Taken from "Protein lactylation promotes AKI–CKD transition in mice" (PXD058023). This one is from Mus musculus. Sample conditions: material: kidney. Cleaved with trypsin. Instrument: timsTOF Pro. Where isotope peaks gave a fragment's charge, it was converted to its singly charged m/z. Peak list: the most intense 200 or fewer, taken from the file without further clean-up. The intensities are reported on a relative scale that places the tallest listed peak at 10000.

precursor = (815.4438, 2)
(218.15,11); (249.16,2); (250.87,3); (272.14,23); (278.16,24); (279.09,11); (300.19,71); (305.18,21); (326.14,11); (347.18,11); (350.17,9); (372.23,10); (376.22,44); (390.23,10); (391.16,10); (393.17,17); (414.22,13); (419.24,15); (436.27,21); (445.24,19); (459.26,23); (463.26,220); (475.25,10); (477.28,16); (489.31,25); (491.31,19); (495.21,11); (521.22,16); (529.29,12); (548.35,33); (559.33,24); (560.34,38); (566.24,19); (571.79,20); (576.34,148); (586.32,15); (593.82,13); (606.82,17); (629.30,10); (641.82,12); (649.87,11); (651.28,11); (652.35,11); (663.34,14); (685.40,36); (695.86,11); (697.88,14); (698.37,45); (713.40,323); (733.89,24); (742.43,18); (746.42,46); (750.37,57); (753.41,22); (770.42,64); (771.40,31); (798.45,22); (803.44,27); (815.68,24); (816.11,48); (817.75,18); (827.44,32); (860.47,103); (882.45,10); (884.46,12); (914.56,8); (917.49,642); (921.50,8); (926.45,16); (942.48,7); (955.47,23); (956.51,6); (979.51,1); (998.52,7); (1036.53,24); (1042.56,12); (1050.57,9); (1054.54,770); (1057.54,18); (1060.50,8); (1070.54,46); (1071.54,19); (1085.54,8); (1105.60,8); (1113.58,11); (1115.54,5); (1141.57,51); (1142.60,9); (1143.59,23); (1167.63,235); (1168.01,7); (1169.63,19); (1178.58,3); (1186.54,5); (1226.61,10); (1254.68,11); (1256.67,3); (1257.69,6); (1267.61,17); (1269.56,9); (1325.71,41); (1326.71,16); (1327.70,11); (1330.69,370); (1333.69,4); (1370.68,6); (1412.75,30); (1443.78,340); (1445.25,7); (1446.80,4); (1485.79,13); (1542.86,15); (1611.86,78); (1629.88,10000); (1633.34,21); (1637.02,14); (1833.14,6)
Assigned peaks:
- 218.15: y2
- 305.18: y3
- 376.22: y4
- 560.34: y6
- 746.42: y7
- 803.44: y8
- 860.47: y9
- 917.49: y10
- 1054.54: y11
- 1167.63: y12
- 1330.69: y13
- 1443.78: y14
- 1542.86: y15
- 300.19: b3
- 463.26: b4
- 576.34: b5
- 713.40: b6
- 770.42: b7
- 827.44: b8
- 884.46: b9
- 1070.54: b10
- 1141.57: b11
- 1254.68: b12
- 1325.71: b13
- 1036.53: y11-H2O
- 445.24: b4-H2O
- 685.40: a6
- 742.43: a7
- 1629.88: p
- 414.22: YIH internal
- 489.31: VIYI internal
- 1071.54: b10 M+1
- 1326.71: b13 M+1
- 1327.70: b13 M+2
Possible peptides:
  SVIYIHGGGWALASAK (highly likely, 90%)
Modifications: none | Theoretical neutral mass: 1628.8675 Da | Mass error: +3.4 ppm | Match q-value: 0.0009 | Measured neutral mass: 1628.873 Da | Residues whose order the peaks leave open: A15-K16